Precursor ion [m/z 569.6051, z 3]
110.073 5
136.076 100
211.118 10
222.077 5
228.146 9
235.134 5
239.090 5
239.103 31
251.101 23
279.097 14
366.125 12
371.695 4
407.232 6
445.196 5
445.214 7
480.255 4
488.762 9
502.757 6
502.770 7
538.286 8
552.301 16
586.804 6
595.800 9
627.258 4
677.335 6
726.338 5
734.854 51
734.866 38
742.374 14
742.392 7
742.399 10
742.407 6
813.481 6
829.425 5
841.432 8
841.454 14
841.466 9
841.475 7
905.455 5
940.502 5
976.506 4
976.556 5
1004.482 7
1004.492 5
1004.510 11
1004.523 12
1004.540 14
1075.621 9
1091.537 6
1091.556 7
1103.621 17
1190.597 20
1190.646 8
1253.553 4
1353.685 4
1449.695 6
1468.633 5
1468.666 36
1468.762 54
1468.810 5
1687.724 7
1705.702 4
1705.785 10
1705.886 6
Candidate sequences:
1. ARPKSSDVYVSYDYG	very high
Modified residues: none
Explained intensity: 45%
Cleavages seen: 8 of 14
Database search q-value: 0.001
Protein match: Sortilin-related receptor (SORL1, Q92673)
Order not shown by the fragments: A1-R2, P3-D7, Y14-G15
Identified fragments:
110.073 5 ?
136.076 100 imm. Y
211.118 10 b2-NH3
222.077 5 ?
228.146 9 b2
235.134 5 ?
239.090 5 ?
239.103 31 y2
251.101 23 int(SY)
279.097 14 int(YD)
366.125 12 ?
371.695 4 b7 2+
407.232 6 ?
445.196 5 ?
445.214 7 ?
480.255 4 ?
488.762 9 ?
502.757 6 b9 2+
502.770 7 ?
538.286 8 ?
552.301 16 b10 2+
586.804 6 b11-H2O 2+
595.800 9 b11 2+
627.258 4 ?
677.335 6 b12 2+
726.338 5 b13-NH3 2+
734.854 51 b13 2+
734.866 38 ?
742.374 14 ?
742.392 7 b7
742.399 10 ?
742.407 6 ?
813.481 6 ?
829.425 5 ?
841.432 8 ?
841.454 14 b8
841.466 9 ?
841.475 7 ?
905.455 5 ?
940.502 5 ?
976.506 4 ?
976.556 5 ?
1004.482 7 ?
1004.492 5 ?
1004.510 11 b9
1004.523 12 ?
1004.540 14 ?
1075.621 9 ?
1091.537 6 ?
1091.556 7 ?
1103.621 17 ?
1190.597 20 b11
1190.646 8 ?
1253.553 4 ?
1353.685 4 b12
1449.695 6 ?
1468.633 5 ?
1468.666 36 ?
1468.762 54 ?
1468.810 5 ?
1687.724 7 ?
1705.702 4 ?
1705.785 10 ?
1705.886 6 ?

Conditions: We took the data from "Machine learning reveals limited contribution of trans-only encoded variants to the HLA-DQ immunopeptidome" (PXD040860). The analysed material came from Homo sapiens. Proteolytic digestion was not part of the sample preparation. Acquired on TripleTOF 5600.